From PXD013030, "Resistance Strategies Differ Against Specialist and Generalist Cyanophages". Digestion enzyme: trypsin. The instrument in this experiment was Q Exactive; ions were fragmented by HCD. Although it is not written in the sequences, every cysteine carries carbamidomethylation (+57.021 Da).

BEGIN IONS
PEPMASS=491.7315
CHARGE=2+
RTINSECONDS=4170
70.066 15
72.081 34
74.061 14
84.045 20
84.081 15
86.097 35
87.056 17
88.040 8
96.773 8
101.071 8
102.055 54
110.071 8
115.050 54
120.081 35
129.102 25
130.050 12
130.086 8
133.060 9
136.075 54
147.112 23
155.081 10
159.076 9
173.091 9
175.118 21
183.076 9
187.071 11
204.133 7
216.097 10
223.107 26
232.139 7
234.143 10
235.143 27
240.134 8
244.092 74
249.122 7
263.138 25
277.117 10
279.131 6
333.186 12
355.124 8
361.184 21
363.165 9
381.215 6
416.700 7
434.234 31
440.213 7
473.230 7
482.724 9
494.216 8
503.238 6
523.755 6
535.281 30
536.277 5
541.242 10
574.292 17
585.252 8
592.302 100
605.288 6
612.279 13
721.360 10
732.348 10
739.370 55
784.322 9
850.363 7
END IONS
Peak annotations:
175.118: y1 +R
232.139: y2 +G
333.186: y3 +T
434.234: y4 +T
535.281: y5 +T
592.302: y6 +G
739.370: y7 +F
115.050: b2 +GG
244.092: b3 +E
574.292: y6-H2O
721.360: y7-H2O
361.184: y7-H2O++
87.056: a2
216.097: a3
482.724: prec-H2O++
159.076: int(GT)
187.071: int(GE)
249.122: int(EF-CO)
277.117: int(EF)
74.061: immonium T
84.045: immonium E-H2O
102.055: immonium E
120.081: immonium F
Hits:
1) GGEFGTTTGR: almost certain
Formula: C40H63N13O16; Monoisotopic mass: 981.4516 Da; Precursor mass error: -3.2 ppm; Explained intensity: 54%; Bond coverage: 8 of 9; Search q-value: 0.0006